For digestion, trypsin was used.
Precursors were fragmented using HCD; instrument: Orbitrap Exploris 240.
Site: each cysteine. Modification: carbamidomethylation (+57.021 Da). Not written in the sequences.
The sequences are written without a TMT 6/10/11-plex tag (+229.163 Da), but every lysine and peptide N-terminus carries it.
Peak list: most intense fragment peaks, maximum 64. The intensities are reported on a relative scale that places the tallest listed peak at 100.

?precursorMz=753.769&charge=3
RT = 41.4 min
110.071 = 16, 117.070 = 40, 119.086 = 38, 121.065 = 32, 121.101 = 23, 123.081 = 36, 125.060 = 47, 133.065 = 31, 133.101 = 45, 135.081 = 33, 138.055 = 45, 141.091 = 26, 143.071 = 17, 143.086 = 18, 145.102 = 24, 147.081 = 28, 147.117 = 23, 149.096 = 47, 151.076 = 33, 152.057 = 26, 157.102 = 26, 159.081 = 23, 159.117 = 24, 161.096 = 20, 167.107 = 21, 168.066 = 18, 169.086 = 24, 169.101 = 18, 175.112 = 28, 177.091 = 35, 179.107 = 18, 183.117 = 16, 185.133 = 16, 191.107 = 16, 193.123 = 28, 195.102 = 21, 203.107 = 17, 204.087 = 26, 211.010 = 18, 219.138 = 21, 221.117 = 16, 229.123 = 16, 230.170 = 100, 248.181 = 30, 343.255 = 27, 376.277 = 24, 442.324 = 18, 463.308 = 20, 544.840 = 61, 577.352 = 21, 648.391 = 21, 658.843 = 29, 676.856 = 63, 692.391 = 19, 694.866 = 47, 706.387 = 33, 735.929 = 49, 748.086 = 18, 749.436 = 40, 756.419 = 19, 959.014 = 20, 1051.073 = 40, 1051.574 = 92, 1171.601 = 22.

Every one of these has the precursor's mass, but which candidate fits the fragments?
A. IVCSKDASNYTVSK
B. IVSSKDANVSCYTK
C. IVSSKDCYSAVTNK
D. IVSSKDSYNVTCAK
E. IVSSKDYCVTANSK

Chosen: E (IVSSKDYCVTANSK).

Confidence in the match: very high, 99%
Interpreted peaks:
230.170 cleaved tag
544.840 b6++
749.436 y5+
706.387 b8++
343.255 b1+
376.277 y1+
1171.601 y8+
577.352 y3+
648.391 y4+
463.308 y2+
959.014 y13++
748.086 p-NH3+++
442.324 b2+